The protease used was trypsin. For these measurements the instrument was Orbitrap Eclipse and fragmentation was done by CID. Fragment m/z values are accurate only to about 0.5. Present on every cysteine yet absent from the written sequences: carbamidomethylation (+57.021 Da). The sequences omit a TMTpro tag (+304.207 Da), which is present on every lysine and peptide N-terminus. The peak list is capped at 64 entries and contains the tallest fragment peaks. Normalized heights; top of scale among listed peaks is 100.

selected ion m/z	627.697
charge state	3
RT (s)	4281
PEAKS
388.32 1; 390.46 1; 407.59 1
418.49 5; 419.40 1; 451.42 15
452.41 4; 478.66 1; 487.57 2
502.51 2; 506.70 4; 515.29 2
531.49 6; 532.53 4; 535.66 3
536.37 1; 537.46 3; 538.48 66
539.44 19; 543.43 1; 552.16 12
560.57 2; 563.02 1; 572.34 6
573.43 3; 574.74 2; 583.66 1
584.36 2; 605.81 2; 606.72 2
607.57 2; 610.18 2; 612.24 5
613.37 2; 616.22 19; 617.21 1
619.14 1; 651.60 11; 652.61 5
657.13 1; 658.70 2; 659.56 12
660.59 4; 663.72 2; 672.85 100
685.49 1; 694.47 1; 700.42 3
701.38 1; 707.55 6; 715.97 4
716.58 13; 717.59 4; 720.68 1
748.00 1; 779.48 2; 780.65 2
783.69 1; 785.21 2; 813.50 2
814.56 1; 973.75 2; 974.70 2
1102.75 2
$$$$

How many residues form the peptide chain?
Residues: 11.

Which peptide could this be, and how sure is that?
ILQGPCEQISK
Estimated probability: 0.99

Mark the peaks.
b(9)^2+ 672.85
y(2) 538.48
y(2) M+1 539.44
b(8)^2+ 616.22
y(1) 451.42
b(4) 716.58
b(7)^2+ 552.16
b(3) 659.56
y(3) 651.60
b(2) 531.49
b(1) 418.49
y(3) M+1 652.61
y(1) M+1 452.41
b(3) M+1 660.59
b(10)^2+ 715.97
b(4) M+1 717.59
b(5) 813.50
b(6)^2+ 487.57
y(4) 779.48
b(6) 973.75
b(5) M+1 814.56
b(1) M+1 419.40

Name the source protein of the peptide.
Ras association domain-containing protein 2 (RASSF2, P50749), residues 246 to 256.